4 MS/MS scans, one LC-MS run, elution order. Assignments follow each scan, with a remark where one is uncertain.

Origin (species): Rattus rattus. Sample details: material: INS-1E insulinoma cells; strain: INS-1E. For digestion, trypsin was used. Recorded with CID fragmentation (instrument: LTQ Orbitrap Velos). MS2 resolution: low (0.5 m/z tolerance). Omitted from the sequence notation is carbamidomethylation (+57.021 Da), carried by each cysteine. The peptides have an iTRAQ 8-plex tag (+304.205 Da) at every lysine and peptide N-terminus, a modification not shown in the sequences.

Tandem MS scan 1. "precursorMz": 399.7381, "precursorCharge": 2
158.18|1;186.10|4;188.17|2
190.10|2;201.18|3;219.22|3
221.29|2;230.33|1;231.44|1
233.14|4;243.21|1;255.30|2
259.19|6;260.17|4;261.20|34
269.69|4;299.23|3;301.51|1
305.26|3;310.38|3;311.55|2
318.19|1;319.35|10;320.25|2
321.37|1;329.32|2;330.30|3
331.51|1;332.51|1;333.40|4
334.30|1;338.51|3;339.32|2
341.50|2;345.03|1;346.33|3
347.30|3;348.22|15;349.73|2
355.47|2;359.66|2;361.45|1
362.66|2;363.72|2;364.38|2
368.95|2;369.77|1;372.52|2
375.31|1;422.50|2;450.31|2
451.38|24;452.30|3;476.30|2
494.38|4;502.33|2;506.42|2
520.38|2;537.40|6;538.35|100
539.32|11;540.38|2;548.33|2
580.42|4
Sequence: unidentified

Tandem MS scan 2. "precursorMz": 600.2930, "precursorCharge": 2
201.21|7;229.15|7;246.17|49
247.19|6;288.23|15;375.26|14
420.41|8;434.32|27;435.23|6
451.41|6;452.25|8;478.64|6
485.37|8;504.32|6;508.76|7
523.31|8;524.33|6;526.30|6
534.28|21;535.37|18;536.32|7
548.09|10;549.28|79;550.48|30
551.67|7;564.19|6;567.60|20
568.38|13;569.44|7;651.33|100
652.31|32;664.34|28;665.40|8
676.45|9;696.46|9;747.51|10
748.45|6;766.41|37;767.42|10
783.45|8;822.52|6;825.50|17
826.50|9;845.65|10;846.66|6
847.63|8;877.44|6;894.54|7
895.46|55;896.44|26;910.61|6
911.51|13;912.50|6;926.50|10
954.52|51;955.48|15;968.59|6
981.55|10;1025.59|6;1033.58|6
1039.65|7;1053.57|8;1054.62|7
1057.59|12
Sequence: no confident match

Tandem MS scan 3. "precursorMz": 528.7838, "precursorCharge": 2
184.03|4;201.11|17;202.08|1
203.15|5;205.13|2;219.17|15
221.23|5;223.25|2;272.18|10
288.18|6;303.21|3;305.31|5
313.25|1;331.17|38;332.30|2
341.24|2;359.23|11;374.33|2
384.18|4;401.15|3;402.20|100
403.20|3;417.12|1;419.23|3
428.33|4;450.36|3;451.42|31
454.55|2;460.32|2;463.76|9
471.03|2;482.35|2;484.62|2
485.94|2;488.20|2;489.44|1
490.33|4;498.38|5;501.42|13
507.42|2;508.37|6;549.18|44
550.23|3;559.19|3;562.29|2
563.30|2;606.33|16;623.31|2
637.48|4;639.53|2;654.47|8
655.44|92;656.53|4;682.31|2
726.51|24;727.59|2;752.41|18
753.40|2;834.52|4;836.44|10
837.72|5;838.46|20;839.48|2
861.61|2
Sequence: no peptide assigned

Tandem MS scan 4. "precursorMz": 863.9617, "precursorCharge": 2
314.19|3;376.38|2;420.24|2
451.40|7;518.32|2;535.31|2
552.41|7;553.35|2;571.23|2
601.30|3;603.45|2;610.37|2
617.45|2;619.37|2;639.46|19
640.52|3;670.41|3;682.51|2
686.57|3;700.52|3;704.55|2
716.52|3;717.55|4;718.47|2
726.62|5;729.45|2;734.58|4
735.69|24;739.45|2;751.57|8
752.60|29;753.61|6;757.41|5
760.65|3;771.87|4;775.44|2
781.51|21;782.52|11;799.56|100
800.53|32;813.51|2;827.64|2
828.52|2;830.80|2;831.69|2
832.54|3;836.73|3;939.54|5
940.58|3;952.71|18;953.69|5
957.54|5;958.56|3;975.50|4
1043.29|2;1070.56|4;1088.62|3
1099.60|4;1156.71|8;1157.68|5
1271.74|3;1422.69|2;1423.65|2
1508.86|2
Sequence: no peptide assigned